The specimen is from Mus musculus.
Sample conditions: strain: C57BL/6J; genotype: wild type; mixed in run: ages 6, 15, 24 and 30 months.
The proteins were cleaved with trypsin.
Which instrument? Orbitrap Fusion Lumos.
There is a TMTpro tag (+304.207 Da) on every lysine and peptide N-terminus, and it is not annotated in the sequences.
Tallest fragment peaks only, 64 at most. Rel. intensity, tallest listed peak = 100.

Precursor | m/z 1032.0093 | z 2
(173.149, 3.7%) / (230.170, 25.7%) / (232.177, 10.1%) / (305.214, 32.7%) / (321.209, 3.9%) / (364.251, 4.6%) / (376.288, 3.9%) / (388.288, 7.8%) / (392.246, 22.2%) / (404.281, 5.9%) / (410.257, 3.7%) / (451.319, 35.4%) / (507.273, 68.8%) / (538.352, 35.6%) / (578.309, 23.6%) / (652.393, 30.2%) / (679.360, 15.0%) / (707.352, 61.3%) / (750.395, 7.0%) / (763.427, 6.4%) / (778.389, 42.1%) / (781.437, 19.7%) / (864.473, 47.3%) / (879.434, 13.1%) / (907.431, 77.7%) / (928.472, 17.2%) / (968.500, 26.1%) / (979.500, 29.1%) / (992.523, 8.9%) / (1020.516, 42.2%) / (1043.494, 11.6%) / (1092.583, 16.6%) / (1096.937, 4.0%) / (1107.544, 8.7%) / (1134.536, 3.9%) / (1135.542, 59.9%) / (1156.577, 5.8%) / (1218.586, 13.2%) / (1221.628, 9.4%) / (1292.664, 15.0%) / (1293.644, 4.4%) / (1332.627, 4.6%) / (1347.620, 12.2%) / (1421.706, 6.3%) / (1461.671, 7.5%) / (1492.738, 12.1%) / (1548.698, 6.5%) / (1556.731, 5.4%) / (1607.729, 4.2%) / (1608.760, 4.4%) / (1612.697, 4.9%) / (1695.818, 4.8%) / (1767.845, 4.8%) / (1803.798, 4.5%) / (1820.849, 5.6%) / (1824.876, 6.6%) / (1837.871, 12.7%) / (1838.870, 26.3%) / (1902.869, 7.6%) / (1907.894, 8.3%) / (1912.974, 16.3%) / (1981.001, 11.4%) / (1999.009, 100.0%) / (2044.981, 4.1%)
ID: SDAEAEIDM(+15.99)ENSK
Estimated probability: 0.99
Alternatives: none found
Calculated mass: 2062.0022 Da; Mass error: +0.9 ppm; Intensity explained: 72%; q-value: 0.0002; Protein: Talin-2 (Tln2, Q71LX4); Position in protein: 846-858; Species: Mus musculus; Observed mass: 2062.004 Da; Stretches of unproven order: none
Explained peaks:
- intact tag, 305.214
- a1, 364.251
- b1, 392.246
- y1, 451.319
- b2, 507.273
- y2, 538.352
- b3, 578.309
- y3, 652.393
- a4, 679.360
- b4, 707.352
- a5, 750.395
- y4-H2O, 763.427
- b5, 778.389
- y4, 781.437
- y5-CH4SO, 864.473
- a6, 879.434
- b6, 907.431
- y5, 928.472
- y6-CH4SO, 979.500
- a7, 992.523
- b7, 1020.516
- y6, 1043.494
- y7-CH4SO, 1092.583
- a8, 1107.544
- b8, 1135.542
- y7, 1156.577
- b9-CH4SO, 1218.586
- y8-CH4SO, 1221.628
- y9-CH4SO, 1292.664
- b10-CH4SO, 1347.620
- y10-CH4SO, 1421.706
- b11-CH4SO, 1461.671
- y11-CH4SO, 1492.738
- b12-CH4SO, 1548.698
- y11, 1556.731
- b12, 1612.697